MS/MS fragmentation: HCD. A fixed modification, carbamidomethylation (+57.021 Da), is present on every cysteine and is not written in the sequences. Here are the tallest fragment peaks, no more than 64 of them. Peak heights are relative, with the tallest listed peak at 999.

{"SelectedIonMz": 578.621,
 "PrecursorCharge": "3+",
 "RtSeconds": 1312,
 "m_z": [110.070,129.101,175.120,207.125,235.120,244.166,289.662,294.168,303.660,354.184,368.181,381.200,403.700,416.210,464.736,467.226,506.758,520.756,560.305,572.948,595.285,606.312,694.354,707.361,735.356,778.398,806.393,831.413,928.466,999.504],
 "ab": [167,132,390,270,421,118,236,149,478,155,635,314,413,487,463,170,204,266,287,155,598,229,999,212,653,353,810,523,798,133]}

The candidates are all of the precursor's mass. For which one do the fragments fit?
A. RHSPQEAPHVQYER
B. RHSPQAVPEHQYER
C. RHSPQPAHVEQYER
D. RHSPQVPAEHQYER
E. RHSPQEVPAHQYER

Candidate A. b and y ion matches: 18 for A, 7 for B, 7 for C, 7 for D and 10 for E.

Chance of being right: 99%
Peak annotations:
- y5, 694.35
- b7, 806.39
- y7, 928.47
- b6, 735.36
- b6^2, 368.18
- y4, 595.29
- y6, 831.41
- y6^2, 416.21
- b5^2, 303.66
- y7^2, 464.74
- int(PH), 235.12
- b7^2, 403.70
- y1, 175.12
- a7, 778.40
- b3, 381.20
- int(PH-CO), 207.13
- b9^2, 520.76
- b5, 606.31
- a6, 707.36
- y3, 467.23
- immonium H, 110.07
- precursor-NH3^3, 572.95
- b2, 294.17
- y8, 999.50